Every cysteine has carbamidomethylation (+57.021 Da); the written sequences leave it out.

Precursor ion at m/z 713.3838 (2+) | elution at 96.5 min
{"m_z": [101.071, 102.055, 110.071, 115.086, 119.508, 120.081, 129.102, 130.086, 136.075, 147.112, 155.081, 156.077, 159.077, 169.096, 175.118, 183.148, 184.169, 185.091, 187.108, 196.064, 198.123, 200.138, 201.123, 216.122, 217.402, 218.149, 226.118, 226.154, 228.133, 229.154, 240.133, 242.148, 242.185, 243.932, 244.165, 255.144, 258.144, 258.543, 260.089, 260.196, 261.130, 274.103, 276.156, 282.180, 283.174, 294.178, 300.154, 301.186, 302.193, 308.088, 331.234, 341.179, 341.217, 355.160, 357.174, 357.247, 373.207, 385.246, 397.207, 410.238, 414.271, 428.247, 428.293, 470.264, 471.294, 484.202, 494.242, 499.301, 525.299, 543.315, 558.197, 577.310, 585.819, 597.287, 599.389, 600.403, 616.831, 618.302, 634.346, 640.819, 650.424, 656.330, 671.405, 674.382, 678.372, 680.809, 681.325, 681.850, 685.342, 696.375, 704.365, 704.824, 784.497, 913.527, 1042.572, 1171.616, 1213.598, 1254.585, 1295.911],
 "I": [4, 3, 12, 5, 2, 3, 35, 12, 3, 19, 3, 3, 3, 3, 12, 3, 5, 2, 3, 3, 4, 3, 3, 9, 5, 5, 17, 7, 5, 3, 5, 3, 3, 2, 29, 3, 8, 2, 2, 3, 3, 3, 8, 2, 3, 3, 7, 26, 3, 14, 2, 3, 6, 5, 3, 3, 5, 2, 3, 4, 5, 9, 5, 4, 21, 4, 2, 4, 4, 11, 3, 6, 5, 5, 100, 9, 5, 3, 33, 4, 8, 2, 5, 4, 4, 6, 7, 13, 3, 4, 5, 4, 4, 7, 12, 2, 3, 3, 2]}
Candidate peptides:
1) ASPQEEIKPAVEK 99%
Mods: none
Chemical formula: C62H104N16O22
Error: +1.4 ppm
Share of listed intensity explained: 31%
Bonds covered: 9 of 12
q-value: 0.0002
Source protein: Uncharacterized protein prr33 (prr33, A0A8M2BAA1)
Position in protein: 790-802
Order not fixed by the main ion series: A1-S2, P9-V11
Annotation: {"147.112": "y1", "276.156": "y2", "543.315": "y5", "671.405": "y6", "784.497": "y7", "913.527": "y8", "1042.572": "y9", "585.819": "y10(2+)", "634.346": "y11(2+)", "159.077": "b2", "129.102": "y1-H2O", "130.086": "y1-NH3", "258.144": "y2-H2O", "428.247": "y4-H2O", "525.299": "y5-H2O", "577.310": "y10-NH3(2+)", "228.133": "a3", "704.365": "prec-H2O(2+)", "300.154": "int AVE", "355.160": "int PQE", "397.207": "int PAVE", "484.202": "int PQEE", "597.287": "int PQEEI", "101.071": "Q immonium", "102.055": "E immonium"}

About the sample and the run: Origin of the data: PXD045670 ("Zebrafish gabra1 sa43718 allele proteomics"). Source organism: Danio rerio. Proteins were cut into peptides with trypsin. For these measurements the instrument was Q Exactive.